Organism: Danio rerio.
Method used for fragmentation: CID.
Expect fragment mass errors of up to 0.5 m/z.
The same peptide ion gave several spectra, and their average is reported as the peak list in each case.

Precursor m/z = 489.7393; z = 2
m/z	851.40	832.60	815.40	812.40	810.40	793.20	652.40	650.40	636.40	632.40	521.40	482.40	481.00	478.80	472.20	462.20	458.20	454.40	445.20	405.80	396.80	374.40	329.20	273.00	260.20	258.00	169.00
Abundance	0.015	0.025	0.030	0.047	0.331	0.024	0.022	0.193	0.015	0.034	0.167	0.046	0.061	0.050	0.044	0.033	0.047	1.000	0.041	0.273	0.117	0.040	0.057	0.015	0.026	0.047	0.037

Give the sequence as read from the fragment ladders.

The precursor at m/z 489.7393, charge 2+, has a neutral mass of 977.464 Da.

y series, read from the C-terminus, beginning at water plus a proton (19.018):
y2 260.20: +241.18 = a gap consistent with K/Q + L/I
y3 374.40: +114.20 = N
y4 521.40: +147.00 = F
y5 650.40: +129.00 = E
y? 810.40: +160.00 = a gap consistent with C + G
Step from the final y ion to the whole peptide (MH+): 168.07 = a gap consistent with A + P

Reading from the N-terminal end, the b series starts at a proton (1.007):
b2 169.00: +167.99 = a gap consistent with A + P
b? 329.20: +160.20 = a gap consistent with C + G
b? 458.20: +129.00 = E
b? 832.60: +374.40 = residues left unassigned
Going from the last b ion to the whole peptide (MH+ minus water): 127.86 = K/Q

Across the two ladders, b 832.60 to the complement of y 260.20: 113.32 = L/I

Putting the steps together: <gap 167.99><gap 160.20>EFNL(K/Q). This is not a full sequence. L is written for L/I.

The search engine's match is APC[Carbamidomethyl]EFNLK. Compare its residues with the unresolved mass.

- AP: calculated 168.090, observed 167.99
- C[Carbamidomethyl]: calculated 160.031, observed 160.20
The whole peptide comes to 977.464 Da, against 977.464 measured.

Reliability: confident
Peak assignments: y7^2+ 454.40, y6 810.40, y6^2+ 405.80, y5 650.40, y4 521.40, y6-H2O^2+ 396.80, prec-H2O^2+ 481.00, b3 329.20, b4 458.20, y3 374.40, b2 169.00, y5-H2O 632.40, b7-NH3 815.40, y2 260.20, b7 832.60